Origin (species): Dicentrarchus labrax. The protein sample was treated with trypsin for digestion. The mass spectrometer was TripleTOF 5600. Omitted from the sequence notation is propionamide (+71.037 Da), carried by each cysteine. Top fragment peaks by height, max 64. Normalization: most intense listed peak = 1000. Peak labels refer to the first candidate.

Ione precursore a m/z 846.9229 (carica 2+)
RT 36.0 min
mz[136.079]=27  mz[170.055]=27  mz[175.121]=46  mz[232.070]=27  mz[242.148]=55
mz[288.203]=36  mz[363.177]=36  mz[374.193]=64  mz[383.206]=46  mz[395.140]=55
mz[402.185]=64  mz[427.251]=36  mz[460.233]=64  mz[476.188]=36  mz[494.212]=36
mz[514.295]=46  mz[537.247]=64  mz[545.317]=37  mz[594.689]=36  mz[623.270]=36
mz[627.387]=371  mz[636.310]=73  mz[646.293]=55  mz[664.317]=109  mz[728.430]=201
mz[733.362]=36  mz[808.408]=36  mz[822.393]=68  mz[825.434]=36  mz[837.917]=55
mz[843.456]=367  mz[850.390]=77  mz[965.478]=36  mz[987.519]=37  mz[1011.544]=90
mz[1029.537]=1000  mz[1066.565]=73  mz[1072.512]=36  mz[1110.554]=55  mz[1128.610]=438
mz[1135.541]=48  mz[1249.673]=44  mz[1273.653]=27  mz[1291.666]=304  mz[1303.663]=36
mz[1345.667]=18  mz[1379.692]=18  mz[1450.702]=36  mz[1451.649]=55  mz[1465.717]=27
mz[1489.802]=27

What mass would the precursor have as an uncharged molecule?
Applying (m/z − 1.00728) × 2 yields 1691.831 Da.

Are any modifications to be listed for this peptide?
No, none.

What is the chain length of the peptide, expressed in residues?
The peptide has 14 residues.

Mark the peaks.
175.12  y1
288.20  y2
395.14  int GCY
402.19  b4
623.27  int CYVW
627.39  y5
646.29  b6-H2O
664.32  b6
728.43  y6
733.36  y11(2+)
822.39  a7
825.43  y7-H2O
837.92  prec-H2O(2+)
843.46  y7
850.39  b7
1011.54  y8-H2O
1029.54  y8
1128.61  y9
1273.65  y10-H2O
1291.67  y10
1465.72  y11

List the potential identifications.
GIGCYVWDTPEIIR (prob. 99%)

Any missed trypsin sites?
No missed sites.

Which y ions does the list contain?
y1, y2, y5, y6, y7, y8, y9, y10 and y11.

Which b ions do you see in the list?
b4, b6 and b7.